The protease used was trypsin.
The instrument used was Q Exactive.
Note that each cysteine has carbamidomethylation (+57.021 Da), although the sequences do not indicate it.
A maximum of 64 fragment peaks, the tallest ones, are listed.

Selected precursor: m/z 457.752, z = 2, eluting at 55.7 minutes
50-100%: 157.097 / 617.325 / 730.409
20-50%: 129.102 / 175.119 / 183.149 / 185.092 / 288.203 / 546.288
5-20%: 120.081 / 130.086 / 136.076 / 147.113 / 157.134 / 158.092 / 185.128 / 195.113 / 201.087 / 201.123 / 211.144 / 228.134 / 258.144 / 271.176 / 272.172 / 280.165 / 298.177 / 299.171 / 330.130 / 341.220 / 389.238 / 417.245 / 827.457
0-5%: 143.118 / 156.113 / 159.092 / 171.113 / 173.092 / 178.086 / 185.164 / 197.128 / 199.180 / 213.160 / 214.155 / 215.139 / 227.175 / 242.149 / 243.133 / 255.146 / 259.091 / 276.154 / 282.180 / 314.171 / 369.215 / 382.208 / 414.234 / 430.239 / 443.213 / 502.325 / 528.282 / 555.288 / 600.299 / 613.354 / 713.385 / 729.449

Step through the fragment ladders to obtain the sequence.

The precursor ion at m/z 457.752 carries charge 2+, so its neutral mass is 913.489 Da.

y ladder, read from the C-terminal end, beginning with water plus a proton (19.018):
y1 175.119: +156.101 = R
y2 288.203: +113.084 = L/I
y3 417.245: +129.042 = E
y4 546.288: +129.043 = E
y5 617.325: +71.037 = A
y6 730.409: +113.084 = L/I
y7 827.457: +97.048 = P
Between the last y ion and the whole peptide (MH+): 87.04 = S

b series, N-terminal residue first, counted from a proton (1.007):
b2 185.092: +184.085 = a gap, perhaps P + S
b3 298.177: +113.085 = L/I
b4 369.215: +71.038 = A

Matched peptide: SPLAEELR. Calculated mass: 913.487 Da. The mass differences alone cannot distinguish L from I.

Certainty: 0.99
What each peak is: 157.10 [a2], 157.13 [int(LA-CO)], 158.09 [y1-NH3], 173.09 [int(AE-CO)], 175.12 [y1], 183.15 [int(PL-CO)], 185.09 [b2], 185.13 [int(LA)], 201.09 [int(AE)], 211.14 [int(PL)], 215.14 [int(EL-CO)], 243.13 [int(EL)], 259.09 [int(EE)], 271.18 [y2-NH3], 280.17 [b3-H2O], 282.18 [int(PLA)], 288.20 [y2], 298.18 [b3], 314.17 [int(LAE)], 330.13 [int(AEE)], 341.22 [a4], 369.22 [b4], 414.23 [y7^2], 417.25 [y3], 443.21 [int(LAEE)], 528.28 [y4-H2O], 546.29 [y4], 600.30 [y5-NH3], 617.33 [y5], 713.39 [y6-NH3], 730.41 [y6], 827.46 [y7]